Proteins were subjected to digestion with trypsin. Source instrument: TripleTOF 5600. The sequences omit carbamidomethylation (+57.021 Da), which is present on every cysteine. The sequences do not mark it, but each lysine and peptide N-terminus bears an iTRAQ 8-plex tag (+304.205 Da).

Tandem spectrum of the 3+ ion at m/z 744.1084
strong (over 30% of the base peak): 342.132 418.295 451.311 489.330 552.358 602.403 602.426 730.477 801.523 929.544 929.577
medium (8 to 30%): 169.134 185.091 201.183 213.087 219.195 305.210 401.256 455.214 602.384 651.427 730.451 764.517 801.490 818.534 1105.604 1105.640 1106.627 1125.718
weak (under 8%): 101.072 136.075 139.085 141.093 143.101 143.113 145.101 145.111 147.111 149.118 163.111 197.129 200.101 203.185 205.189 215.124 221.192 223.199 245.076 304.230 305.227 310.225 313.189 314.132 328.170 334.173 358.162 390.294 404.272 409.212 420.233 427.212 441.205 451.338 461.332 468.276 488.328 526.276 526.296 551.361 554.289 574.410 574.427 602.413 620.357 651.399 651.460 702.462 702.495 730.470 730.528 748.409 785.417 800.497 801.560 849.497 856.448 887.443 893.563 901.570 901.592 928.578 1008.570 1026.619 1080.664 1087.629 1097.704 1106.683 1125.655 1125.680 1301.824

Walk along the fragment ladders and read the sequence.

A precursor at m/z 744.1084 with charge 3+ means a neutral mass of 2229.303 Da.

y ions in order from the C-terminus, measured from water plus a proton (19.018):
y1 451.311: +432.293 = K(+304.21)
y2 552.358: +101.047 = T
y3 651.427: +99.069 = V
y4 764.517: +113.090 = L/I
y5 893.563: +129.046 = E
y7 1105.640: +212.077 = tentatively D + P, order unknown
Delta (MH+ - last y): 1124.67 = a gap (residues unknown)

b ladder from the N-terminus, baseline proton = 1.007:
b1 418.295: +417.288 = L/I with the terminal +304.21
b2 489.330: +71.035 = A
b3 602.413: +113.083 = L/I
b4 730.477: +128.064 = Q
b5 801.523: +71.046 = A
b6 929.577: +128.054 = Q
b7 1026.619: +97.042 = P
b8 1125.680: +99.061 = V

These singly charged ions give only part of the sequence: LALQAQPV<gap 212.077>ELVTK. Read L as L or I.

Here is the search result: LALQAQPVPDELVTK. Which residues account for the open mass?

PD accounts for the 212.077 gap (calc. 212.080).
Whole peptide: calculated 2229.319 Da, measured 2229.303.

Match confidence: 0.99
Fragment ions:
ion	m/z
int PV-CO	169.134
int PD-CO	185.091
int PV	197.129
int QA	200.101
int PD	213.087
int DE	245.076
tag ion	305.210
a1	390.294
b1	418.295
y1	451.311
int PDEL	455.214
a2	461.332
b2	489.330
y2	552.358
a3	574.427
b3	602.413
y3	651.427
b4	730.477
y4	764.517
b5	801.523
y5	893.563
a6	901.570
b6	929.577
y6	1008.570
b7	1026.619
y7-H2O	1087.629
y7	1105.640
b8	1125.680